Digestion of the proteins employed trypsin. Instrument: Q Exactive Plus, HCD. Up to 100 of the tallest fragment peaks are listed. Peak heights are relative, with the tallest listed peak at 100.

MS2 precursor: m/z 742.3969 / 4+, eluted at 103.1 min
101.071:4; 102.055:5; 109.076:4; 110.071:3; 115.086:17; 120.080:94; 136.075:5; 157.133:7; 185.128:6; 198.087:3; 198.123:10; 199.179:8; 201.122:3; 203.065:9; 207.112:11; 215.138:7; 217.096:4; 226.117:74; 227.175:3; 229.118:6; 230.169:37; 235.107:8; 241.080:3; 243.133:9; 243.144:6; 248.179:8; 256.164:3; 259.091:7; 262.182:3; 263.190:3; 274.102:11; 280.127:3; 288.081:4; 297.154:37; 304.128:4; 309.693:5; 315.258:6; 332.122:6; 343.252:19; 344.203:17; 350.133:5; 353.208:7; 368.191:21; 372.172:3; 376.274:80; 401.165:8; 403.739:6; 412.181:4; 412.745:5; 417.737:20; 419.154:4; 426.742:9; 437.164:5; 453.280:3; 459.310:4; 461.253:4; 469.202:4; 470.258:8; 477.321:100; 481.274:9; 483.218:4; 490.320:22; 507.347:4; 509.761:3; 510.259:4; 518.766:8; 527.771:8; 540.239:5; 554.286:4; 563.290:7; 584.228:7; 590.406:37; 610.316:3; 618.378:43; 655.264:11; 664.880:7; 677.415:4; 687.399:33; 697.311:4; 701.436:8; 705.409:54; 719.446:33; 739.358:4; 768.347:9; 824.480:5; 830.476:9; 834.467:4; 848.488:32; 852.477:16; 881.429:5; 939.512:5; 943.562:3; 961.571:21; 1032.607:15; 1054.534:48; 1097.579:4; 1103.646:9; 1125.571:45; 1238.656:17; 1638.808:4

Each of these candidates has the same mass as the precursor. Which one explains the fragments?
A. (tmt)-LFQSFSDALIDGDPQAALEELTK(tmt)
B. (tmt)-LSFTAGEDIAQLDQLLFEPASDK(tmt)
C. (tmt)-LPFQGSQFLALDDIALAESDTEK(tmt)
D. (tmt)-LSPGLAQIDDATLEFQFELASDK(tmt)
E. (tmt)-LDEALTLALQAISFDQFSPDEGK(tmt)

(A)
Matches (b and y ions) = 19 for A, 2 for B, 3 for C, 2 for D and 2 for E.

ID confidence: 99%
Fragment annotation:
101.071	immonium Q
102.055	immonium E
120.080	immonium F
157.133	int AL-CO
185.128	int AL
198.123	int PQ-CO
199.179	int LI-CO
201.122	int ID-CO
203.065	int SD
207.112	int SF-CO
215.138	int LT
217.096	int SF-H2O
226.117	int PQ
227.175	int LI
229.118	int ID
230.169	intact tag
235.107	int SF
241.080	int EE-H2O
243.133	int LE
256.164	int AAL
259.091	int EE
274.102	int SDA
288.081	int DGD
297.154	int PQA
315.258	a1
332.122	int FSD-H2O
343.252	b1
350.133	int FSD
368.191	int PQAA
372.172	int LEE
376.274	y1
401.165	int IDGD
412.181	int DPQA
437.164	int SFSD
459.310	y2-H2O
477.321	y2
481.274	int PQAAL
490.320	b2
590.406	y3
610.316	int PQAALE
618.378	b3
664.880	y10++
677.415	a4
687.399	b4-H2O
701.436	y4-H2O
705.409	b4
719.446	y4
824.480	a5
830.476	y5-H2O
834.467	b5-H2O
848.488	y5
852.477	b5
939.512	b6
943.562	y6-H2O
961.571	y6
1032.607	y7
1054.534	b7
1097.579	a8
1103.646	y8
1125.571	b8
1238.656	b9
1638.808	b13